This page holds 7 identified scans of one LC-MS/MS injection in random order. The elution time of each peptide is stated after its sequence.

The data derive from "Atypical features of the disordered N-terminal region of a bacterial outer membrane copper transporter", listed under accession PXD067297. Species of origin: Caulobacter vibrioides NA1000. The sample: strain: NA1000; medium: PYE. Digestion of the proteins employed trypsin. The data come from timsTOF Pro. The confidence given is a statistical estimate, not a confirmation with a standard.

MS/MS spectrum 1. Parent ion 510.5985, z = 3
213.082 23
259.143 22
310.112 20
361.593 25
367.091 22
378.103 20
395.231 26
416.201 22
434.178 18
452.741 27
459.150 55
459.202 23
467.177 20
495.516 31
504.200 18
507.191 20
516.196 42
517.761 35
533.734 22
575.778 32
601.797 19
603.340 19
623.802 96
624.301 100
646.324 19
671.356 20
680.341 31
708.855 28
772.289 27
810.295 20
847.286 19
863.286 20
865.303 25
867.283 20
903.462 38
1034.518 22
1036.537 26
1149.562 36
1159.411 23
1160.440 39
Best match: LGLPDMDGKDVLEK
Posterior probability: 99%
Peak assignments: y_5 at 603.340 | y_8 at 903.462 | y_9 at 1034.518 | y_9²⁺ at 517.761 | y_10 at 1149.562 | y_11²⁺ at 623.802 | y_11³⁺ at 416.201 | y_12²⁺ at 680.341 | y_13²⁺ at 708.855 | PDMD internal at 459.150 | y_11²⁺ isotope at 624.301
Elution time: 35.3 minutes

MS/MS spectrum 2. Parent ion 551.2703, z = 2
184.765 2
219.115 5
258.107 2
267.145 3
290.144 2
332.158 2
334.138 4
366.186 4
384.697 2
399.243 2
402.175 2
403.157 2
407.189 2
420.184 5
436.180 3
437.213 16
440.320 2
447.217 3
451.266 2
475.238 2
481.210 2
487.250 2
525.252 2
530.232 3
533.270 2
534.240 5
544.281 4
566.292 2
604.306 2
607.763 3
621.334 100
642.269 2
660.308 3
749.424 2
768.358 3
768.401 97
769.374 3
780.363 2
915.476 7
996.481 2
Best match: DAFFALFDR
Posterior probability: 99%
Peak assignments: y_2 at 290.144 | y_3 at 437.213 | y_5 at 621.334 | y_6 at 768.401 | y_7 at 915.476 | b_3 at 334.138 | b_4 at 481.210 | y_3-NH3 at 420.184 | y_4-NH3 at 533.270 | y_5-NH3 at 604.306
Elution time: 54.4 minutes

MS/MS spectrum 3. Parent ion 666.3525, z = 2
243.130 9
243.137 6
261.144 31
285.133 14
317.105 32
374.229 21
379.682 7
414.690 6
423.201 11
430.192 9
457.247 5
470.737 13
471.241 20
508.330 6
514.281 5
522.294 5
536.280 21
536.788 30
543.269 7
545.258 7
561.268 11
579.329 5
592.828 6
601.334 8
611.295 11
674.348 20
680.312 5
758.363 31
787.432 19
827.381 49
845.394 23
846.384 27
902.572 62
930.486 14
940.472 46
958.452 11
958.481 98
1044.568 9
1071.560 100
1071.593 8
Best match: FHPATGFSLLLE
Posterior probability: 99%
Peak assignments: y_2 at 261.144 | y_3 at 374.229 | b_2 at 285.133 | b_6 at 611.295 | b_7 at 758.363 | b_7²⁺ at 379.682 | b_8 at 845.394 | b_8²⁺ at 423.201 | b_9 at 958.481 | b_10 at 1071.560 | b_10²⁺ at 536.280 | b_11²⁺ at 592.828 | y_2-H2O at 243.137 | b_8-H2O at 827.381 | b_9-H2O at 940.472 | b_9-H2O²⁺ at 470.737 | a_9 at 930.486 | PATGFS internal at 561.268
Elution time: 53.1 minutes

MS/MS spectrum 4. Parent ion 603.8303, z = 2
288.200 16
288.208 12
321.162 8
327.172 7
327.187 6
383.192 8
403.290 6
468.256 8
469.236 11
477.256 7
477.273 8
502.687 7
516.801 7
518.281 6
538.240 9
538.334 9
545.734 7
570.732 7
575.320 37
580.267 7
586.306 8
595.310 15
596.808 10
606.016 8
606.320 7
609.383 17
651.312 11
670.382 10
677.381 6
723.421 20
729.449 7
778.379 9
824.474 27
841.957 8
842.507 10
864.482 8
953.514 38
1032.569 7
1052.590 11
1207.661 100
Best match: GPVETNAHLLR
Posterior probability: 99%
Peak assignments: y_2 at 288.200 | y_5 at 609.383 | y_6 at 723.421 | y_7 at 824.474 | y_8 at 953.514 | y_8²⁺ at 477.256 | y_9 at 1052.590 | y_10²⁺ at 575.320 | b_4 at 383.192 | y_8-H2O²⁺ at 468.256 | y_9-NH3²⁺ at 518.281 | b_6-H2O at 580.267 | b_7-H2O at 651.312 | parent-NH3²⁺ at 595.310
Elution time: 27.3 minutes

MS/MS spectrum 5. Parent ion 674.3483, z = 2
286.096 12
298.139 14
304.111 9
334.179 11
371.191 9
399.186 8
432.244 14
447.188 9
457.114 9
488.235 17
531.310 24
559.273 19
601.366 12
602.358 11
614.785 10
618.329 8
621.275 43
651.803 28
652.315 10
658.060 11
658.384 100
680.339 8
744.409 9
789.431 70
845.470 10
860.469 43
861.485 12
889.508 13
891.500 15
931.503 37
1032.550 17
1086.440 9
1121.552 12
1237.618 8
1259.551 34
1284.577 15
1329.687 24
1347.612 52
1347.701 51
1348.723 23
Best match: LSDTAAMGAEILR
Posterior probability: 99%
Peak assignments: y_5 at 601.366 | y_6 at 658.384 | y_7 at 789.431 | y_8 at 860.469 | y_9 at 931.503 | y_10 at 1032.550 | b_5 at 488.235 | b_6 at 559.273 | b_3-H2O at 298.139 | b_4-H2O at 399.186 | parent at 1347.701 | GAEI internal at 371.191
Elution time: 35.2 minutes

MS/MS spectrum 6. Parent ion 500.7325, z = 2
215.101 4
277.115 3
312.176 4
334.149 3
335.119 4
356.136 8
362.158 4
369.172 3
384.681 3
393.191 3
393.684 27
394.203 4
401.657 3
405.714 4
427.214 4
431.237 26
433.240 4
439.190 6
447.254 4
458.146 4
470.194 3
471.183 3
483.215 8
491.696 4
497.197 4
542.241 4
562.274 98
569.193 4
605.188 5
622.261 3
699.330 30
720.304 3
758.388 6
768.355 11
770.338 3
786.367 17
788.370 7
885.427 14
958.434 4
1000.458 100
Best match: DVSHMGQAR
Posterior probability: 99%
Peak assignments: y_4 at 431.237 | y_5 at 562.274 | y_6 at 699.330 | y_7 at 786.367 | y_7²⁺ at 393.684 | y_8 at 885.427 | b_2 at 215.101 | b_4 at 439.190 | y_7-H2O at 768.355 | y_7-H2O²⁺ at 384.681 | parent at 1000.458 | SHM internal at 356.136
Elution time: 13.7 minutes

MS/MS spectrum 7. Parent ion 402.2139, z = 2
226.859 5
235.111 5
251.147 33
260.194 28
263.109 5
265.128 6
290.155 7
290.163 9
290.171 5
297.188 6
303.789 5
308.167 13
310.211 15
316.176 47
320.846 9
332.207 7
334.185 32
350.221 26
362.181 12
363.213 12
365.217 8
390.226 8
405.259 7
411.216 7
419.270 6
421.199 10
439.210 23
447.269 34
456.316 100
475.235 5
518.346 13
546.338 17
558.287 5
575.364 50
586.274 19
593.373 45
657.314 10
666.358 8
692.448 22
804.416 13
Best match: HLGMFAK
Posterior probability: 98%
Peak assignments: y_3 at 365.217 | y_6 at 666.358 | b_2 at 251.147 | b_3 at 308.167 | b_4 at 439.210 | b_5 at 586.274 | b_6 at 657.314 | b_3-H2O at 290.163 | b_4-H2O at 421.199 | a_4 at 411.216
Elution time: 22.6 minutes